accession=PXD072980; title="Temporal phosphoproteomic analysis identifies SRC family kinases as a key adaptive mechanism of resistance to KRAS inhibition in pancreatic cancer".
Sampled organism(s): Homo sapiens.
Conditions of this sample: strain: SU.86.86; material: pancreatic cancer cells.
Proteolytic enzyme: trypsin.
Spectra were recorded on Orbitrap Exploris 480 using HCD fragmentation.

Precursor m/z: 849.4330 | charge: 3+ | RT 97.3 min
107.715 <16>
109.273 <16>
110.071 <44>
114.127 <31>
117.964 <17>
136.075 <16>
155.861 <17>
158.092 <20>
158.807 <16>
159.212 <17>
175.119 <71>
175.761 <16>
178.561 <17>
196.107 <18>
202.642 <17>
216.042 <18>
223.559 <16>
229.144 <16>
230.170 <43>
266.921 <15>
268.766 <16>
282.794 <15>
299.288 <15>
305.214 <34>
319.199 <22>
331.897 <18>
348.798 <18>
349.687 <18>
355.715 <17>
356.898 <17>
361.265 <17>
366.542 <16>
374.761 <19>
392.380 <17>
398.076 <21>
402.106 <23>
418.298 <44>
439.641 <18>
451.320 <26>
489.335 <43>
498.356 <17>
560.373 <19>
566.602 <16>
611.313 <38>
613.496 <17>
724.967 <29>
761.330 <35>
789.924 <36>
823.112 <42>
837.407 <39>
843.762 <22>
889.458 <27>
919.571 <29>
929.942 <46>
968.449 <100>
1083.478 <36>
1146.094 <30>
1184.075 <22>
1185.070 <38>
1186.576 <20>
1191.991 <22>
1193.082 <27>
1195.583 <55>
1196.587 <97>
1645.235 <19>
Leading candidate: [+304.2071]-LAAEVY[+79.9663]K[+304.2071]DMPETSFTR (high, 99%)
PTMs: a TMTpro tag on the N-terminus, phosphorylation on Y6 and a TMTpro tag on K7; Calculated monoisotopic mass: 2545.2785 Da; Precursor error: -0.5 ppm; Explained intensity: 30%; Species: Homo sapiens
Fragment matches: 136.075 -> immonium Y, 158.092 -> y1-NH3, 175.119 -> y1, 216.042 -> immonium Y(ph), 305.214 -> cleaved tag, 418.298 -> b1, 489.335 -> b2, 560.373 -> b3, 611.313 -> y5, 789.924 -> b8++, 837.407 -> y7, 843.762 -> p-NH3+++, 968.449 -> y8, 1083.478 -> y9